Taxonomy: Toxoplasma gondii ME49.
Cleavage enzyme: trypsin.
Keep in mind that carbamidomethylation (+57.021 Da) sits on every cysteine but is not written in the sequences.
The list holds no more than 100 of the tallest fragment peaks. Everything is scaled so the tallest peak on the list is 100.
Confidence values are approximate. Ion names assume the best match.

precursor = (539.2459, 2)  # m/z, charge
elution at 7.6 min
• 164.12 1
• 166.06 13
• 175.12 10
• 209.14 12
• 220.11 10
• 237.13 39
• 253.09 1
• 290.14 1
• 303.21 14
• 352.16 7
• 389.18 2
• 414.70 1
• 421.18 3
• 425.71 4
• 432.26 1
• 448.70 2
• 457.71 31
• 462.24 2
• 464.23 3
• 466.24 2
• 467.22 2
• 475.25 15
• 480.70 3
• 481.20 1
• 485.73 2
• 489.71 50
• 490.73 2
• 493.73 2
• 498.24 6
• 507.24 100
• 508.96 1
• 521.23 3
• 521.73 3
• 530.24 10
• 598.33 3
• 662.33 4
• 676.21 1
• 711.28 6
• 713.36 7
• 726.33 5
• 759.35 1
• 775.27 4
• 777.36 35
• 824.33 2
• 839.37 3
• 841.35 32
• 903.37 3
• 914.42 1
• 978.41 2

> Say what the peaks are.
m/z 175.12: y(1)
m/z 303.21: y(2)
m/z 432.26: y(3)
m/z 726.33: y(5)
m/z 841.35: y(6)
m/z 421.18: y(6)^2
m/z 978.41: y(7)
m/z 489.71: y(7)^2
m/z 237.13: b(2)
m/z 352.16: b(3)
m/z 775.27: b(6)
m/z 903.37: b(7)
m/z 662.33: y(5)-CH4SO
m/z 777.36: y(6)-CH4SO
m/z 824.33: y(6)-NH3
m/z 389.18: y(6)-CH4SO^2
m/z 914.42: y(7)-CH4SO
m/z 457.71: y(7)-CH4SO^2
m/z 480.70: y(7)-H2O^2
m/z 481.20: y(7)-NH3^2
m/z 711.28: b(6)-CH4SO
m/z 839.37: b(7)-CH4SO
m/z 209.14: a(2)
m/z 507.24: precursor-CH4SO^2
m/z 530.24: precursor-H2O^2
m/z 253.09: int HD

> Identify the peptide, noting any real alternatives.
VHDM(+15.99)M(+15.99)EKR
P(correct): 0.99
Alternative assignments: none in contention

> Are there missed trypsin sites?
Yes; the enzyme missed 1, after K7.

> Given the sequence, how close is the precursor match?
Calc. m/z 539.2444, error +2.7 ppm.

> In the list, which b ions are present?
b2, b3, b6 and b7.